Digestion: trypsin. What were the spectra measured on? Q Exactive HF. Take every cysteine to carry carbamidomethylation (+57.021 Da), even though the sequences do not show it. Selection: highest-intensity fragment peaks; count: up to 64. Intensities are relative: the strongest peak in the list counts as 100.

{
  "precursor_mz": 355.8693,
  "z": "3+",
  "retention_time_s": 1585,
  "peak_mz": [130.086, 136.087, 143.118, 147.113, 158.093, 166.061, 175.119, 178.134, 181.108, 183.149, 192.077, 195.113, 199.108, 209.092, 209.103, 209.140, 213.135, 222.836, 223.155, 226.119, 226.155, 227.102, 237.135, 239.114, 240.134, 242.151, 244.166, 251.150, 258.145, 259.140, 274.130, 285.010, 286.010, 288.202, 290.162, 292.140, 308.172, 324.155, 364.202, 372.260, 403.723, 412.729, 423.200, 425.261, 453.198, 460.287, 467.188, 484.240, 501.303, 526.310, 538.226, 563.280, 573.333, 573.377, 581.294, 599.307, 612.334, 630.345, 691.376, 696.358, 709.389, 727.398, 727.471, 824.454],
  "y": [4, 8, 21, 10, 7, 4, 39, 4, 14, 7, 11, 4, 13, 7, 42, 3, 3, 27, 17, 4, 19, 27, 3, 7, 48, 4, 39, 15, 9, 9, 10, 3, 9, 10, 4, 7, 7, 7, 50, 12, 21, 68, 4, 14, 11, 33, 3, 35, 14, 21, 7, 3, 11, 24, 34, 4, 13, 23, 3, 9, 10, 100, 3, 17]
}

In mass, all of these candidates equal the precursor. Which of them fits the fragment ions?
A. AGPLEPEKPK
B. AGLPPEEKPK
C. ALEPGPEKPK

Candidate B. The matched b and y ions number 8 for A, 10 for B and 5 for C.

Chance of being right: 99%
Annotation:
* 147.113 = y1
* 244.166 = y2
* 372.260 = y3
* 501.303 = y4
* 630.345 = y5
* 727.398 = y6
* 364.202 = y6++
* 824.454 = y7
* 412.729 = y7++
* 242.151 = b3
* 130.086 = y1-NH3
* 226.155 = y2-H2O
* 612.334 = y5-H2O
* 709.389 = y6-H2O
* 403.723 = y7-H2O++
* 324.155 = PPE internal
* 453.198 = PPEE internal
* 484.240 = PEEK internal
* 581.294 = PPEEK internal